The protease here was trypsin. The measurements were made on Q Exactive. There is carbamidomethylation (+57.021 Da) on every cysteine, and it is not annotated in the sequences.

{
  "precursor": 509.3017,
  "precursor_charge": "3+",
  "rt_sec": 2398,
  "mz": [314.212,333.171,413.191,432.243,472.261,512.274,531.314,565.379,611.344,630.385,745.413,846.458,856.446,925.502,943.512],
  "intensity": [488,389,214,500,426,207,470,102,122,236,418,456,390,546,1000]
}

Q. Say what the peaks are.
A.
y(3) 333.171
y(4) 432.243
y(9)++ 472.261
internal PTDVV 512.274
y(5) 531.314
b(6)-H2O 565.379
internal PTDVVV 611.344
y(6) 630.385
y(7) 745.413
y(8) 846.458
y(9)-H2O 925.502
y(9) 943.512

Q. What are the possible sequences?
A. GVSLLLPTDVVVADK
Probability: 99%